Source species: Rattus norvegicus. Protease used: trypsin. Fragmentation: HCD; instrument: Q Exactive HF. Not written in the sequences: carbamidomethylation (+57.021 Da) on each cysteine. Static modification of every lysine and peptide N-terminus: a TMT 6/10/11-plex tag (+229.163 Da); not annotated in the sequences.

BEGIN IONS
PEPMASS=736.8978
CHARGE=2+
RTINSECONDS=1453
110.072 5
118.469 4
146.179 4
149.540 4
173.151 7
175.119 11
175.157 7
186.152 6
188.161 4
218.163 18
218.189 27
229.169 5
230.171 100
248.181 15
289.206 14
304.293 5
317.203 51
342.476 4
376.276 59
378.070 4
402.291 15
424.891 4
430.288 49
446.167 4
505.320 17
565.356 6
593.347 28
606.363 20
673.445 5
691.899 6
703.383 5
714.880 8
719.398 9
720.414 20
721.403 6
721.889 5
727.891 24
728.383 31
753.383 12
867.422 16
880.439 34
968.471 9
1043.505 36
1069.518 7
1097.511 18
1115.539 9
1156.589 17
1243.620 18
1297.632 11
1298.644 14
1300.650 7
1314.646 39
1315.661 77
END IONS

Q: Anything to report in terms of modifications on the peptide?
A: No modification to report.

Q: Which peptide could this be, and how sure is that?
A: SLYCNTEK
Assignment confidence: 99%

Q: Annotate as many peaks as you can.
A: 230.171 = whole tag | 289.206 = a1 | 317.203 = b1 | 376.276 = y1 | 402.291 = a2 | 430.288 = b2 | 505.320 = y2 | 565.356 = a3 | 593.347 = b3 | 606.363 = y3 | 703.383 = y4-NH3 | 720.414 = y4 | 727.891 = precursor-H2O²⁺ | 728.383 = precursor-NH3²⁺ | 753.383 = b4 | 867.422 = b5 | 880.439 = y5 | 968.471 = b6 | 1043.505 = y6 | 1069.518 = a7 | 1097.511 = b7 | 1156.589 = y7

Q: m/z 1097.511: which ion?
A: The signal at m/z 1097.511 corresponds to b7, namely the first 7 residues (SLYCNTE), charge 1+.

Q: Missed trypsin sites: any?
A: Zero missed sites.

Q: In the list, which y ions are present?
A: y1, y2, y3, y4, y5, y6 and y7.

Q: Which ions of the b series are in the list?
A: b1, b2, b3, b4, b5, b6 and b7.